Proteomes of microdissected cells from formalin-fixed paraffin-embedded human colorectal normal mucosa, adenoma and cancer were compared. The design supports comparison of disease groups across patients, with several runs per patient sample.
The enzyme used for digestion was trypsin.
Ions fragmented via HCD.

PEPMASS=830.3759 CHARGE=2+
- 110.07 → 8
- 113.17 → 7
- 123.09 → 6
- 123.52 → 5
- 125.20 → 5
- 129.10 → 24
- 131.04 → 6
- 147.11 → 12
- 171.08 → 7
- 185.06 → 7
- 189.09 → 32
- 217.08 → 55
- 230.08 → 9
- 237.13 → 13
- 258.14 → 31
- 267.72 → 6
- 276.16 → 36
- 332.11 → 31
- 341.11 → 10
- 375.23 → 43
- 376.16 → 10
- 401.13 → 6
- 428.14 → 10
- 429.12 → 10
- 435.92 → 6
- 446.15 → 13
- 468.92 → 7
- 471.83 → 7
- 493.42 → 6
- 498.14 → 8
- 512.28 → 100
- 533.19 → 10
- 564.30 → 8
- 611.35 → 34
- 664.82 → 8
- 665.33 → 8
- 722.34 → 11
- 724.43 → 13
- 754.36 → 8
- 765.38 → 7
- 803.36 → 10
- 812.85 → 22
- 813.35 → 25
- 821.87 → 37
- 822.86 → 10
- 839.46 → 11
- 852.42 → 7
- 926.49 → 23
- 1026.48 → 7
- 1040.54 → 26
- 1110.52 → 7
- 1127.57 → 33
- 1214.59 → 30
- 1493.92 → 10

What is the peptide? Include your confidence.
SEN(+0.98)NSSNSDIVHVEK [98%]

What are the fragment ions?
110.07 → immonium H
129.10 → y(1)-H2O
147.11 → y(1)
189.09 → a(2)
217.08 → b(2)
230.08 → int. N(+0.98)N
237.13 → int. VH
258.14 → y(2)-H2O
276.16 → y(2)
332.11 → b(3)
375.23 → y(3)
428.14 → b(4)-H2O
429.12 → b(4)-NH3
446.15 → b(4)
512.28 → y(4)
533.19 → b(5)
564.30 → y(10)^2
611.35 → y(5)
664.82 → y(12)^2
722.34 → y(13)^2
724.43 → y(6)
821.87 → precursor-NH3^2
839.46 → y(7)
926.49 → y(8)
1040.54 → y(9)
1110.52 → y(10)-NH3
1127.57 → y(10)
1214.59 → y(11)